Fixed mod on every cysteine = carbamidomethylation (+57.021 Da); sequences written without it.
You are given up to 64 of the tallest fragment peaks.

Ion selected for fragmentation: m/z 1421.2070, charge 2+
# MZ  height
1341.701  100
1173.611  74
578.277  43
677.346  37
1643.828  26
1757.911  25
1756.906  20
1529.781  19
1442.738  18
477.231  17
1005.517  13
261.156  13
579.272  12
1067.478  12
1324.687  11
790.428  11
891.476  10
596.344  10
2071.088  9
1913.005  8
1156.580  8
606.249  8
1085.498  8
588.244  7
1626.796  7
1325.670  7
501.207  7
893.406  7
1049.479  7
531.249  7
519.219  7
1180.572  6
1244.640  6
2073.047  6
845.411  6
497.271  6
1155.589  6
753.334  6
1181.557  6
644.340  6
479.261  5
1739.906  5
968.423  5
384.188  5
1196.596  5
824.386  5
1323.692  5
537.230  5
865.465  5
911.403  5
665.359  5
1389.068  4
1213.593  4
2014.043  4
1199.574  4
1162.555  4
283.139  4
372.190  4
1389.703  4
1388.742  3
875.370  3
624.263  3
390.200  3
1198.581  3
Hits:
* SSSAGFSFGTGVINSTPAPANTIVTSENK, 0.99
Elemental formula: C122H193N33O45 | Precursor error: +5.8 ppm | Explained intensity: 81% | Backbone bonds with an ion: 20 of 28 | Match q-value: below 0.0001 | Protein: Nuclear pore complex protein Nup153 (NUP153, P49790) | Position in protein: 1017-1045 | Protein's organism: Homo sapiens | Order not shown by the fragments: S1-F6, G11-V12, P19-A20, N28-K29
Peak annotations: 261.156 -> y(2)+ | 390.200 -> y(3)+ | 477.231 -> y(4)+ | 578.277 -> y(5)+ | 677.346 -> y(6)+ | 790.428 -> y(7)+ | 891.476 -> y(8)+ | 1005.517 -> y(9)+ | 1173.611 -> y(11)+ | 1244.640 -> y(12)+ | 1341.701 -> y(13)+ | 1442.738 -> y(14)+ | 1529.781 -> y(15)+ | 1643.828 -> y(16)+ | 1756.906 -> y(17)+ | 1913.005 -> y(19)+ | 2014.043 -> y(20)+ | 2071.088 -> y(21)+ | 537.230 -> b(6)+ | 624.263 -> b(7)+ | 1085.498 -> b(12)+ | 1198.581 -> b(13)+ | 372.190 -> y(3)-H2O+ | 1155.589 -> y(11)-H2O+ | 1156.580 -> y(11)-NH3+ | 1323.692 -> y(13)-H2O+ | 1324.687 -> y(13)-NH3+ | 1626.796 -> y(16)-NH3+ | 1325.670 -> y(27)-NH3++ | 519.219 -> b(6)-H2O+ | 606.249 -> b(7)-H2O+ | 968.423 -> b(11)-H2O+ | 1067.478 -> b(12)-H2O+ | 1180.572 -> b(13)-H2O+ | 283.139 -> PAN internal | 384.188 -> PANT internal | 497.271 -> PANTI internal | 596.344 -> PANTIV internal | 1757.911 -> y(17)+ isotope

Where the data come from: organism=Homo sapiens. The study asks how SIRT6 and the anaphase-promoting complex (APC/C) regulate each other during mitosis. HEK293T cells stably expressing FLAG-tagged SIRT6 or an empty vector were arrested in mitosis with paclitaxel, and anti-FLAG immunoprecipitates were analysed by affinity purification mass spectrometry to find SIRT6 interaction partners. Sample conditions: strain: HEK293T; material: cells; treatment: paclitaxel (mitotic arrest); time: mitosis; medium: DMEM with 10% fetal bovine serum; extract: anti-FLAG immunoprecipitation, in-gel digest. Digested with trypsin. Fragmentation was carried out by HCD, with Q Exactive HF as the instrument.